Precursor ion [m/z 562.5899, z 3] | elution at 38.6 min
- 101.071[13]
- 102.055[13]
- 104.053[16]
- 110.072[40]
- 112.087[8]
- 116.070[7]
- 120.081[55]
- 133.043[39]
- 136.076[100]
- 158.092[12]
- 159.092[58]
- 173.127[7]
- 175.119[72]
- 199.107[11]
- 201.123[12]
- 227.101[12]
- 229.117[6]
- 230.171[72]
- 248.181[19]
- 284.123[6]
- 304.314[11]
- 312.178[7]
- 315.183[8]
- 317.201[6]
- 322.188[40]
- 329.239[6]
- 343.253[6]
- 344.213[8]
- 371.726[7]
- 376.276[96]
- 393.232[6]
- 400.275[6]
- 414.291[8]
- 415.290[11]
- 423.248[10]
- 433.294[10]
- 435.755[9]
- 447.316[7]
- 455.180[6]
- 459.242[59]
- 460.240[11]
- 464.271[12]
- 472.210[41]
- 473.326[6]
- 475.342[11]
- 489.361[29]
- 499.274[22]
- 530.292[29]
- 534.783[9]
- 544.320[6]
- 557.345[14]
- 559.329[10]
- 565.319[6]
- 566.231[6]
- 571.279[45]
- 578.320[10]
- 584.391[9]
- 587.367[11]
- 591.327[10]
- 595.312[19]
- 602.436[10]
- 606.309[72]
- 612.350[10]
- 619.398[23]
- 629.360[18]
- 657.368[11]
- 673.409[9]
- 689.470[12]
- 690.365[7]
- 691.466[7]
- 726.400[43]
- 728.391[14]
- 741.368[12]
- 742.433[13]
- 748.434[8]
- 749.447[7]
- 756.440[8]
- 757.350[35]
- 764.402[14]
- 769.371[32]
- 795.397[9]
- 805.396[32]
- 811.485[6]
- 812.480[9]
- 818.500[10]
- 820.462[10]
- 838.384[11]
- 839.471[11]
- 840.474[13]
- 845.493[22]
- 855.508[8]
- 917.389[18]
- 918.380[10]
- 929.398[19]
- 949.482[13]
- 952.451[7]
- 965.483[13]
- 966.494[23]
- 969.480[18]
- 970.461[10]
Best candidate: (tmt)-NDFYC(cam)WVC(cam)HR (very strong)
Modified residues: a TMT 6/10/11-plex tag on the N-terminus, carbamidomethylation on C5 and carbamidomethylation on C8; Theoretical neutral mass: 1684.7442 Da; Mass error: +2.2 ppm; Bonds covered: 9 of 9; Protein match: Zinc finger, MYND-type containing 8 (Zmynd8, A0A8I5XZV4); Residues: 118-127; Residues whose order the peaks leave open: none
Annotation: y1 = 175.119, y2 = 312.178, y3 = 472.210, y4 = 571.279, y5 = 757.350, y6 = 917.389, b1 = 344.213, b2 = 459.242, b3 = 606.309, b4 = 769.371, b5 = 929.398, y1-NH3 = 158.092, y3-NH3 = 455.180, a3 = 578.320, imm. H = 110.072, imm. R-NH3 = 112.087, imm. F = 120.081, imm. C(cam) = 133.043, imm. Y = 136.076, imm. W = 159.092, intact tag = 230.171

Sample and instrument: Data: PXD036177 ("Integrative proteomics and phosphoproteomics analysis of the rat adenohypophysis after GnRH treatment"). The analysed material came from Rattus norvegicus. Sample details: material: adenohypophysis; multiplexed conditions: negative control and GnRH (gonadorelin) treated. Digestion was done with trypsin. The peptide ions were fragmented by HCD; the mass spectrometer was Q Exactive HF.